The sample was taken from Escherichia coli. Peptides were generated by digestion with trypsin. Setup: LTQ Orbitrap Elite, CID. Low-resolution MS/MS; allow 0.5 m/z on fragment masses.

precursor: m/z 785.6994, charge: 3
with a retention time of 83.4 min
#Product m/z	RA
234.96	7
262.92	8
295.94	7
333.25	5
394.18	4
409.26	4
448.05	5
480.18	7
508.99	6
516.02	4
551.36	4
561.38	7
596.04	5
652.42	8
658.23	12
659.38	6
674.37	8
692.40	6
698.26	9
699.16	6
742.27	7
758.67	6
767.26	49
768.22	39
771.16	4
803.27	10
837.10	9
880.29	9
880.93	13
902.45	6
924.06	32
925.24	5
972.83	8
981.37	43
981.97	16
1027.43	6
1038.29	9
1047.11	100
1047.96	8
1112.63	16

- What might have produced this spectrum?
  MMMDSSNQQSNAKVELLDSAR
Match confidence: high
Other contenders: nothing close

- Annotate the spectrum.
  y3 = 333.25, y4 = 448.05, y5 = 561.38, y6 = 674.37, y7 = 803.27, y8 = 902.45, y9^2+ = 516.02, y10^2+ = 551.36, y15^2+ = 837.10, y16^2+ = 880.93, y17^2+ = 924.06, y18^2+ = 981.37, y19^2+ = 1047.11, y19^3+ = 698.26, y20^2+ = 1112.63, b2 = 262.92, b3 = 394.18, b4 = 508.99, b5 = 596.04, a2 = 234.96, y18-H2O^2+ or y18-NH3^2+ = 972.83, y19-H2O^2+ or y19-NH3^2+ = 1038.29

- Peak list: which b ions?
  b2, b3, b4 and b5.

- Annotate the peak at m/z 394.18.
  The ion b3 gives the peak at m/z 394.18; it corresponds to the first 3 residues (MMM), charge 1+.